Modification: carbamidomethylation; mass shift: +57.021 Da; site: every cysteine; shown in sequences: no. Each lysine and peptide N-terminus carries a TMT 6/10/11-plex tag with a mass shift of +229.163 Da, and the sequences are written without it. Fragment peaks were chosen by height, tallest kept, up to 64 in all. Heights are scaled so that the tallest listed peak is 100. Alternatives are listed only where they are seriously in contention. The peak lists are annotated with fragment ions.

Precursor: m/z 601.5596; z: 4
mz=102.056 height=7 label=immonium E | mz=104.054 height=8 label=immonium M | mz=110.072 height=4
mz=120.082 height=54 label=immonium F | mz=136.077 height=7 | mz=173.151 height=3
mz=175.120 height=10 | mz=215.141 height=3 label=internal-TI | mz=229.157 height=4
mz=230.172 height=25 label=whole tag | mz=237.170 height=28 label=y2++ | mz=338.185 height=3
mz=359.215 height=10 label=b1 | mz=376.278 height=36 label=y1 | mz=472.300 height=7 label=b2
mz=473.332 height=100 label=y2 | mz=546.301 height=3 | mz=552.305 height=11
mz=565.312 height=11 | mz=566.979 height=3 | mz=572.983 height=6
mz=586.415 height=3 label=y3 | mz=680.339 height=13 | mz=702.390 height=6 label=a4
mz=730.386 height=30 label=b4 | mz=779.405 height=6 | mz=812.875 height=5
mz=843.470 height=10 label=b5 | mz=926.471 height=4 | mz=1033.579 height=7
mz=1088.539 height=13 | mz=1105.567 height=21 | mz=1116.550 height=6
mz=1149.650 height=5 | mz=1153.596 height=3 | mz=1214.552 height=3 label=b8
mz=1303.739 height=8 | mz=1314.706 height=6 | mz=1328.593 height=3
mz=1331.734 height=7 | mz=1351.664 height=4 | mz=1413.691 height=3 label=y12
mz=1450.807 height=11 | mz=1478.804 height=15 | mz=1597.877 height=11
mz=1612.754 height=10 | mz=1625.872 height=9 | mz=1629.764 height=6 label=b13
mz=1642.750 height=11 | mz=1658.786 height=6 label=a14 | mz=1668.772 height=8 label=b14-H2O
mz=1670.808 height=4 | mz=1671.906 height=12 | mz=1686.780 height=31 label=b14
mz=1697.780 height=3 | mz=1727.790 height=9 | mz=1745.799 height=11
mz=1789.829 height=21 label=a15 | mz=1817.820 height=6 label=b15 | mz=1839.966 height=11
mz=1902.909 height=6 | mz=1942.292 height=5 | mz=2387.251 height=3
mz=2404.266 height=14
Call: EIEELFADGTISGGMLPK with a calcium ion in place of two protons (+37.947 Da) (unlocalised) - 90%
From protein: Acetylglutamate kinase (argB, Q0KF61); Residues: 245-262; Protein's organism: Cupriavidus necator

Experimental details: Species of origin: Cupriavidus necator H16. Conditions of this sample: strain: H16; material: cells. Digested with trypsin. The peptides were measured on Q Exactive. Charge deconvolution was applied to those fragments whose charge was readable.